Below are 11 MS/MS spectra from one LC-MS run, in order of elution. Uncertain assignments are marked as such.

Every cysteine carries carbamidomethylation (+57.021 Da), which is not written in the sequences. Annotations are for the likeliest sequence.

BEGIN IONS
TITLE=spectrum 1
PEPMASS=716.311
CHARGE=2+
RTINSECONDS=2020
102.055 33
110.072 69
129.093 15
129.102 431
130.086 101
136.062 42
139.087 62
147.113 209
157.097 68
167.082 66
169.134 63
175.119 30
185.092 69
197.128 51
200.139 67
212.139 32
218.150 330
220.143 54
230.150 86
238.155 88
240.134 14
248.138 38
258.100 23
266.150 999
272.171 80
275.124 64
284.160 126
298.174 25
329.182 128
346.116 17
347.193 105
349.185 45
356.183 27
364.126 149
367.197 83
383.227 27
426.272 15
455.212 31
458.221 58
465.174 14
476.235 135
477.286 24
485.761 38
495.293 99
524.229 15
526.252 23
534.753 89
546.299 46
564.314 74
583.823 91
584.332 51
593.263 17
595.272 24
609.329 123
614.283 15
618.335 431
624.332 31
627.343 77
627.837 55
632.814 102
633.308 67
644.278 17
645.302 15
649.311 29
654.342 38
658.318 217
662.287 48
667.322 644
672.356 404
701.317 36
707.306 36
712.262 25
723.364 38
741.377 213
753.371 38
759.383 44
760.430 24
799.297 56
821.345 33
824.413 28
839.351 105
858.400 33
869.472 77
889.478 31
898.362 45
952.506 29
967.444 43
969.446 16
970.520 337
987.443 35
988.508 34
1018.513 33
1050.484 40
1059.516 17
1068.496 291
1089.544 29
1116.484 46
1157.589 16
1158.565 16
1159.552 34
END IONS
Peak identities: 102.055: immonium E, 129.102: y1-H2O, 130.086: y1-NH3, 147.113: y1, 167.082: b2-H3PO4, 169.134: internal PV-CO, 197.128: internal PV, 200.139: y2-H2O, 212.139: internal TK-H2O, 218.150: y2, 230.150: internal TK, 266.150: b3-H3PO4, 298.174: internal PVT, 329.182: y3-H2O, 346.116: b3-H2O, 347.193: y3, 364.126: b3, 367.197: b4-H3PO4, 426.272: internal PVTK, 455.212: internal PVEE, 458.221: y4-H2O, 465.174: b4, 476.235: y4, 485.761: y9-H3PO4 2+, 495.293: b5-H3PO4, 526.252: internal PVEEA, 534.753: y9 2+, 583.823: y11-H3PO4 2+, 593.263: b5, 632.814: y11 2+, 654.342: y6-H2O, 662.287: b6-H3PO4, 667.322: precursor-H3PO4 2+, 672.356: y6, 707.306: precursor-H2O 2+, 741.377: y7-H3PO4, 821.345: y7-H2O, 839.351: y7, 869.472: y8-H3PO4, 967.444: y8, 970.520: y9-H3PO4, 1050.484: y9-H2O, 1068.496: y9
Peptide call: S(+79.97)PVTKS(+79.97)PVEEAK (confident)
Backbone bonds with an ion: 9 of 11; Order not shown by the fragments: P2-V3, P7-V8

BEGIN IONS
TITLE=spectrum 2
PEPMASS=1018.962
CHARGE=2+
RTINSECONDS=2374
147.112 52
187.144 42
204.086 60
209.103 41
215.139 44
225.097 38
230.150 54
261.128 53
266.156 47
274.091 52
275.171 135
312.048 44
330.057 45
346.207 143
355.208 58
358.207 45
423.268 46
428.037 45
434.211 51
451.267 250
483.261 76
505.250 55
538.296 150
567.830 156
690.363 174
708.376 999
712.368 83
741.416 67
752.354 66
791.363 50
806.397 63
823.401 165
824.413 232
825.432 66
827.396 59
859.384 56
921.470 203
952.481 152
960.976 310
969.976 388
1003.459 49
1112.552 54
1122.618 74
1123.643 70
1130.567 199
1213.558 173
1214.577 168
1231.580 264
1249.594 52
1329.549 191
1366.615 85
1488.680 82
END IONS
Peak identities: 147.112: y1, 187.144: a2, 209.103: internal HA, 215.139: b2, 225.097: internal HS, 275.171: y3, 346.207: y4, 423.268: a4, 434.211: internal PQHA, 451.267: b4, 483.261: y5, 505.250: internal PQHAA, 538.296: b5, 708.376: y7, 823.401: y8, 969.976: precursor-H3PO4 2+, 1003.459: b10-H3PO4, 1112.552: y11-H2O, 1130.567: y11, 1329.549: b12, 1488.680: y15-H3PO4
Peptide call: TLVHSS(+79.97)SDGHIDPQHAAGK (tentative); alternatively TLVHSSS(+79.97)DGHIDPQHAAGK (tentative)
The peaks do not settle the modification site.

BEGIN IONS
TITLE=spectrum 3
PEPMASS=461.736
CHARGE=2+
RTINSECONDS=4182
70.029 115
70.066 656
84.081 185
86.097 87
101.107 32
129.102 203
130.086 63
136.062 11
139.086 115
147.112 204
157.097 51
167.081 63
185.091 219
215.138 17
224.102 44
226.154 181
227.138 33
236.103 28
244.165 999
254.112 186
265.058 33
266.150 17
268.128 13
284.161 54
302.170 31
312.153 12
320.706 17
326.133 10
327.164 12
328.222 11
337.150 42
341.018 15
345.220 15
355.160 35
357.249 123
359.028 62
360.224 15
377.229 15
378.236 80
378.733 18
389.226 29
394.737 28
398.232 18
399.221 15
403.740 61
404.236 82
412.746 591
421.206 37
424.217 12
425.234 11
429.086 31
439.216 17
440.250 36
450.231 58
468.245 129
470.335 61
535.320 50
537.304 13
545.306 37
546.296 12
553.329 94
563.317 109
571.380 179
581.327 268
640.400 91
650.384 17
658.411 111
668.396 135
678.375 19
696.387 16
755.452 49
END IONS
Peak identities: 70.066: immonium P, 84.081: immonium K-NH3, 86.097: immonium L/I, 101.107: immonium K, 129.102: y1-H2O, 130.086: y1-NH3, 147.112: y1, 157.097: internal PS-CO, 167.081: b2-H3PO4, 185.091: internal PS, 215.138: internal TL, 226.154: y2-H2O, 227.138: y2-NH3, 244.165: y2, 254.112: b3-H3PO4, 265.058: b2, 284.161: internal STL-H2O, 302.170: internal STL, 320.706: y6-H2O 2+, 328.222: internal TLL, 355.160: b4-H3PO4, 357.249: y3, 378.236: y7 2+, 399.221: internal PSTL, 412.746: precursor-H3PO4 2+, 468.245: b5-H3PO4, 470.335: y4, 571.380: y5, 581.327: b6-H3PO4, 640.400: y6-H2O, 658.411: y6, 678.375: b7-H3PO4
Peptide call: S(+79.97)PSTLLPK (confident)
Backbone bonds with an ion: 7 of 7; Order not shown by the fragments: none

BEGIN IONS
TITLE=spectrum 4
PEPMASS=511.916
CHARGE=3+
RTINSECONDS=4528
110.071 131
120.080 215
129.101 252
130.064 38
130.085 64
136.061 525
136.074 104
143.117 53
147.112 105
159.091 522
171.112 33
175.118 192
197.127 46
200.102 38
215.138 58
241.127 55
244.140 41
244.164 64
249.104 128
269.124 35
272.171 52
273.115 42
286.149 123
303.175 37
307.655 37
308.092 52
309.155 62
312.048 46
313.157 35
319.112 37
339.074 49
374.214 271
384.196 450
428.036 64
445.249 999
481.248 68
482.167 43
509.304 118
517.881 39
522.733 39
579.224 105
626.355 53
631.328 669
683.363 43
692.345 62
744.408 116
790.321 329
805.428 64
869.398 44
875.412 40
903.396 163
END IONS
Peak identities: 159.091: immonium W, 175.118: y1, 200.102: internal AQ, 241.127: b5-H3PO4 2+, 244.140: b2, 286.149: y2-NH3, 303.175: y2, 307.655: y5-NH3 2+, 309.155: internal PPN, 313.157: b3-H3PO4, 374.214: y3, 384.196: b4-H3PO4, 445.249: y4, 481.248: b5-H3PO4, 482.167: b4, 579.224: b5, 631.328: y5, 692.345: b7-H3PO4, 744.408: y6, 790.321: b7, 805.428: b8-H3PO4, 875.412: a8, 903.396: b8
Peptide call: SRS(+79.97)APPNLWAAQR (fairly confident); alternatively S(+79.97)RSAPPNLWAAQR (doubtful)
The peaks do not settle the modification site.
Backbone bonds with an ion: 9 of 12; Order not shown by the fragments: S1-R2, S3-A4, P6-N7

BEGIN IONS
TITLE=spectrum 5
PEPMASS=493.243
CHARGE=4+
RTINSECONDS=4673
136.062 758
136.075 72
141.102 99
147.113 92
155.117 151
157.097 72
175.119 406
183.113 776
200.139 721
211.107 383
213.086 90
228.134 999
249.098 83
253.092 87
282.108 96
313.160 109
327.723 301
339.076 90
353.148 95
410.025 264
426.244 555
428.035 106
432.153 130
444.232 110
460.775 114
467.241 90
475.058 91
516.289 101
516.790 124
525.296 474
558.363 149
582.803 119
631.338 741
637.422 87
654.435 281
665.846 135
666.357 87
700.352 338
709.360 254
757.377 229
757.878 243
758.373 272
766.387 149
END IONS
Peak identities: 175.119: y1, 200.139: a2, 211.107: b2-NH3, 213.086: internal PD, 228.134: b2, 327.723: y5 2+, 460.775: y7 2+, 516.289: y8-H2O 2+, 516.790: y8-H2O 2+ 13C, 525.296: y8 2+, 582.803: y9 2+, 631.338: y10 2+, 654.435: y5, 665.846: y11-H3PO4 2+, 709.360: y12-H3PO4 2+, 766.387: y13-H3PO4 2+
Peptide call: LNINSS(+79.97)PDEHEPLLRR (confident)
Backbone bonds with an ion: 7 of 15; Order not shown by the fragments: L1-N2, I3-S6, H10-E11, P12-R15

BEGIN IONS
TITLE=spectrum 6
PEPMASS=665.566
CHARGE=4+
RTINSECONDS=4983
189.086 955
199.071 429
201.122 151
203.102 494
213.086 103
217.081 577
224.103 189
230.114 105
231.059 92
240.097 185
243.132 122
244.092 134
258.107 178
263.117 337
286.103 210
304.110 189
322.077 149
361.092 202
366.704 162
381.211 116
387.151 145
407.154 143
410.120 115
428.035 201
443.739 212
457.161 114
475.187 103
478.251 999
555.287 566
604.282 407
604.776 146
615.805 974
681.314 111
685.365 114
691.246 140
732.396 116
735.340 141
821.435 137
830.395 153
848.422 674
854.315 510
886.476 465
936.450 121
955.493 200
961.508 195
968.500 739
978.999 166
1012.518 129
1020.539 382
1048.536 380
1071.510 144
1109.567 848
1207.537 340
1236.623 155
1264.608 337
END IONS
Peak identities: 189.086: b2, 201.122: y2-NH3, 258.107: b3-H2O, 286.103: internal SSE-H2O, 304.110: internal SSE, 322.077: internal PGS(+79.97), 366.704: y6 2+, 381.211: y3, 387.151: b4-H2O, 443.739: y8 2+, 478.251: y9-H3PO4 2+, 555.287: y11-H3PO4 2+, 604.282: y11 2+, 732.396: y6, 886.476: y8, 955.493: y9-H3PO4, 978.999: y19-H3PO4 2+, 1012.518: y10-H3PO4, 1109.567: y11-H3PO4, 1207.537: y11
Peptide call: TSSESIYSRPGSSIPGS(+79.97)PGHTIYAK (fairly confident)
Backbone bonds with an ion: 5 of 24; Order not shown by the fragments: T1-S2, S3-I14, P15-S17, P18-G19, H20-I22, Y23-K25

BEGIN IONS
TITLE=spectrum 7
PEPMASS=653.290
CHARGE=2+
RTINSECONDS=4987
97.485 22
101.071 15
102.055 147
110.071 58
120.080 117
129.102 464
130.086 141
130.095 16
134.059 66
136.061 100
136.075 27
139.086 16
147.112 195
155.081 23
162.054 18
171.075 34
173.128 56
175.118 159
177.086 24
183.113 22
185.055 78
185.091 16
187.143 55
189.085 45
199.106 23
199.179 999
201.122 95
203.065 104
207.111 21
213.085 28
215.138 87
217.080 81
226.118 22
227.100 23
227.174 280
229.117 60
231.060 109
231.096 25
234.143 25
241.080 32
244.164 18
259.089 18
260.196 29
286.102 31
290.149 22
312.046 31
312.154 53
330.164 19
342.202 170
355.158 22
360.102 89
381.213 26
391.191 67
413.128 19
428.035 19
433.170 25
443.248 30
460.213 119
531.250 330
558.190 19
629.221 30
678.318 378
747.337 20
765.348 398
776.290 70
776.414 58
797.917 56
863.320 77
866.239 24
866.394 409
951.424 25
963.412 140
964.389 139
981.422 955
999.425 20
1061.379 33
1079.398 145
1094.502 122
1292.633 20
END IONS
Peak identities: 102.055: immonium E, 120.080: immonium F, 171.075: internal TS-H2O, 175.118: y1, 189.085: internal TS, 199.179: a2, 201.122: internal LD-CO, 217.080: internal DT, 227.174: b2, 229.117: internal LD, 312.154: internal LDT-H2O, 330.164: internal LDT, 342.202: b3, 391.191: y3, 443.248: b4, 460.213: y4-H3PO4, 531.250: y5-H3PO4, 558.190: y4, 629.221: y5, 678.318: y6-H3PO4, 765.348: y7-H3PO4, 776.290: y6, 863.320: y7, 866.394: y8-H3PO4, 981.422: y9-H3PO4, 1061.379: y9-H2O, 1079.398: y9, 1094.502: y10-H3PO4
Peptide call: LLDTSFAS(+79.97)SER (fairly confident)
Backbone bonds with an ion: 8 of 10; Order not shown by the fragments: S9-E10

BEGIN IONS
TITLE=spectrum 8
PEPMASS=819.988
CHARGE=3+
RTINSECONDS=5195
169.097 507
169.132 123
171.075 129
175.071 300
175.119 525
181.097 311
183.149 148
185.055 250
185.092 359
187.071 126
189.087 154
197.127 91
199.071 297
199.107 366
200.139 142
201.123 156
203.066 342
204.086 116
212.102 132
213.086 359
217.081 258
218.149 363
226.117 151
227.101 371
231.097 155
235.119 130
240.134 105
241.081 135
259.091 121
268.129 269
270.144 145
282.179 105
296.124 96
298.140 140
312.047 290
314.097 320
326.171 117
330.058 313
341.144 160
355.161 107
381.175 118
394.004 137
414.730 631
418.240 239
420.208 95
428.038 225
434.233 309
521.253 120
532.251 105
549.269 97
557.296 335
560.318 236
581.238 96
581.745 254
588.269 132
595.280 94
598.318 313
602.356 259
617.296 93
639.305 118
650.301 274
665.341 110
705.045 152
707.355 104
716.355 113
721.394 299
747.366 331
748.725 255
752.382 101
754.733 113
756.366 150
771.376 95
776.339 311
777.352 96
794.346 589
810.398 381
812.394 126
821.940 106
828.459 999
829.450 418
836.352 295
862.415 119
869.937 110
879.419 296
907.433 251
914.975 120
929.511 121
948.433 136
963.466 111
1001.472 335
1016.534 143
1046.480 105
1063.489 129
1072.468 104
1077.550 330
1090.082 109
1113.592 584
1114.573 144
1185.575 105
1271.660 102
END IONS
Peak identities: 175.071: a2, 175.119: y1, 185.055: b2-H2O, 203.066: b2, 298.140: internal PEA, 314.097: b3-H2O, 414.730: y7 2+, 418.240: y3, 557.296: y10 2+, 602.356: y5, 665.341: y12-H3PO4 2+, 828.459: y7, 929.511: y8, 1016.534: y9, 1113.592: y10
Peptide call: DSESS(+79.97)NDDTS(+79.97)FPSTPEAIKDR (doubtful); alternatively DSES(+79.97)SNDDTS(+79.97)FPSTPEAIKDR (doubtful); alternatively DSESSNDDT(+79.97)S(+79.97)FPSTPEAIKDR (doubtful)
The peaks do not settle the modification site.

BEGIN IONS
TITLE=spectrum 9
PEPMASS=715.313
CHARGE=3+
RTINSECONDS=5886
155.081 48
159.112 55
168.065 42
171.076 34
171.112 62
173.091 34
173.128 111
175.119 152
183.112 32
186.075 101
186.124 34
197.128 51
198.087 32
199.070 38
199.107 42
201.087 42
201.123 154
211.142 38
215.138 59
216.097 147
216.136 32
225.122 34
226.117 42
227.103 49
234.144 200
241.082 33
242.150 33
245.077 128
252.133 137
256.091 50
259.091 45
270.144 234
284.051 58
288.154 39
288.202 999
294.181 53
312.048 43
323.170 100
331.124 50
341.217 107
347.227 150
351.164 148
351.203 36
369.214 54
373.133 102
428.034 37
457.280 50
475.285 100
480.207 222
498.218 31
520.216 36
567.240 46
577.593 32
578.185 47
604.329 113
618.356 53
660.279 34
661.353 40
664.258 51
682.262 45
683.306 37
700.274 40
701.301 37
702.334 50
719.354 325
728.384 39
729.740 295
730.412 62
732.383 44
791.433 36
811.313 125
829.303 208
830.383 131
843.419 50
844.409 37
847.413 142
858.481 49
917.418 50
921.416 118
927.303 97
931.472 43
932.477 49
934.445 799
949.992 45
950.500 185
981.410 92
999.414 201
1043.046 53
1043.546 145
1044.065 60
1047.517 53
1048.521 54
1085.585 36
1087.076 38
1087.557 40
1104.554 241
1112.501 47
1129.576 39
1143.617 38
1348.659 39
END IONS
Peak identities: 215.138: a2, 216.136: y2-H2O, 225.122: b2-H2O, 234.144: y2, 331.124: internal SQD, 347.227: y3, 373.133: internal QDE, 457.280: y4-H2O, 475.285: y4, 498.218: b5-H3PO4, 578.185: b5-H2O, 604.329: y5, 700.274: b7-H3PO4, 702.334: y6-NH3, 719.354: y6, 830.383: y7-NH3, 847.413: y7, 917.418: y8-NH3, 927.303: b8, 934.445: y8, 1104.554: y10, 1112.501: b11-H3PO4
Peptide call: ELS(+79.97)GESDELGISQDEQLSK (fairly confident)
Backbone bonds with an ion: 9 of 18; Order not shown by the fragments: E1-E8, G10-I11, S18-K19

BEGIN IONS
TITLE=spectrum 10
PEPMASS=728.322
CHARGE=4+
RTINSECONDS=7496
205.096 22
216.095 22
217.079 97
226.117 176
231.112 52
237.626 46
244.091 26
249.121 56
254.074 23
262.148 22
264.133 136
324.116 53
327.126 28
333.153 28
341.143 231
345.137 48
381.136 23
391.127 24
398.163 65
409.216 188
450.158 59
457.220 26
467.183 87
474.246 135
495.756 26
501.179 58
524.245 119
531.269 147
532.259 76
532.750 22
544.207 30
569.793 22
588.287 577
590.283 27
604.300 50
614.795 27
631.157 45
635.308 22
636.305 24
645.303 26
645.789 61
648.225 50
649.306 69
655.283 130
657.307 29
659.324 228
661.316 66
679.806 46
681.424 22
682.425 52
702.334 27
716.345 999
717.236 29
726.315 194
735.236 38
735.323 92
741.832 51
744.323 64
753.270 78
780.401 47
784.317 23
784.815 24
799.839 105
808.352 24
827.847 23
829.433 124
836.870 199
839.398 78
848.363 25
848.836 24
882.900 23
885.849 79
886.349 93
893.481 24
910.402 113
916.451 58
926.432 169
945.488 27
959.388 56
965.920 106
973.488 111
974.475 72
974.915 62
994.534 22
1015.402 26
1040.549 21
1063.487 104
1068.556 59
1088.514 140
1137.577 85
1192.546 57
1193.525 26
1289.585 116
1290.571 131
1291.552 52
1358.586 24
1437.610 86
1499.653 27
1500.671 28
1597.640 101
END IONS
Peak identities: 226.117: internal GPA, 237.626: y4 2+, 341.143: internal PQD, 398.163: internal PQDG, 457.220: y4-NH3, 474.246: y4, 531.269: y5, 588.287: y6, 645.789: b12 2+, 657.307: y14 2+, 659.324: y7, 716.345: y8, 829.433: y9, 916.451: y10, 973.488: y11, 974.475: b10-H3PO4, 1088.514: y12, 1192.546: b12-H3PO4, 1290.571: b12, 1437.610: b13, 1499.653: b14-H3PO4, 1597.640: b14
Peptide call: DSS(+79.97)PPGPRPTAFFCPQDGSLGAGGPAMR (tentative); alternatively DS(+79.97)SPPGPRPTAFFCPQDGSLGAGGPAMR (doubtful); alternatively DSSPPGPRPT(+79.97)AFFCPQDGSLGAGGPAMR (doubtful)
The peaks do not settle the modification site.

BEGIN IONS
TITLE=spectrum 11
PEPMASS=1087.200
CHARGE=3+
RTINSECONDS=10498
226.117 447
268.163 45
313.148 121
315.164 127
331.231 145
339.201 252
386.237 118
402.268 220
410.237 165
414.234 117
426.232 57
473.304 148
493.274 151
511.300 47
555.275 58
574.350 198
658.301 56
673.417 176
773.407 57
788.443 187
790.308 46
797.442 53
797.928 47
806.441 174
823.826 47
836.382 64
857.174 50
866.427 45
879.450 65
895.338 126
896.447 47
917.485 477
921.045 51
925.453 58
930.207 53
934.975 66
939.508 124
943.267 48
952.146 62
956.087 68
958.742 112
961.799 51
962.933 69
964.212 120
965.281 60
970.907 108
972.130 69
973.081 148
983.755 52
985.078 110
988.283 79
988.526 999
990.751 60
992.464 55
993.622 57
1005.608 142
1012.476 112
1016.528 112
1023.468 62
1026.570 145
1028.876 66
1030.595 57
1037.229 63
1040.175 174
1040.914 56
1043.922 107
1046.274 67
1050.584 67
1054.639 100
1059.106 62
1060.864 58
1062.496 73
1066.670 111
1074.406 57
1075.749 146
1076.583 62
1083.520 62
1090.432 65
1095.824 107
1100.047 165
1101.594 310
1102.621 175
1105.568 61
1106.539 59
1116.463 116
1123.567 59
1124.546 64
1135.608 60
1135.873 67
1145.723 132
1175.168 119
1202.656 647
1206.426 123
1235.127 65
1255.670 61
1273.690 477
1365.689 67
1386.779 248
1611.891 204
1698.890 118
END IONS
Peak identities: 226.117: internal PQ, 313.148: internal SPQ, 315.164: b3, 331.231: y3, 339.201: internal PQL, 386.237: a4, 402.268: y4, 410.237: internal PQLA, 414.234: b4, 426.232: internal SPQL, 473.304: y5, 574.350: y6, 673.417: y7, 788.443: y8, 797.442: y16-H2O 2+, 797.928: y16-NH3 2+, 806.441: y16 2+, 917.485: y9, 988.526: y10, 1101.594: y11, 1202.656: y12, 1206.426: b11, 1255.670: y13-H2O, 1273.690: y13, 1386.779: y14, 1611.891: y16, 1698.890: y17
Peptide call: LSNVSS(+79.97)SGS(+79.97)INLLESPQLATLAEDVTAALAK (doubtful); alternatively LSNVS(+79.97)SSGS(+79.97)INLLESPQLATLAEDVTAALAK (doubtful); alternatively LSNVSS(+79.97)S(+79.97)GSINLLESPQLATLAEDVTAALAK (doubtful); alternatively LSNVS(+79.97)SS(+79.97)GSINLLESPQLATLAEDVTAALAK (doubtful)
The peaks do not settle the modification site.

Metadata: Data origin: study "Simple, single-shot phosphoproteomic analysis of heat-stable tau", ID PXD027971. The study covers Macaca mulatta and Rattus norvegicus. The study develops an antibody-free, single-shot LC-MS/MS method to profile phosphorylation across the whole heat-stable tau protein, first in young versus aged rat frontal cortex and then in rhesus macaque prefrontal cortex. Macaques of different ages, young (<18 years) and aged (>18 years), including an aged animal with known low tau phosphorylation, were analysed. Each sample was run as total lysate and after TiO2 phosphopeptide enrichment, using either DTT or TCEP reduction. Recorded for this sample: material: dorsolateral prefrontal cortex; time: 7 years of age; age group: young; extract: heat-stable fraction, TiO2 phosphopeptide enrichment. The enzyme used for digestion was trypsin. The mass spectrometer used for acquisition was Q Exactive.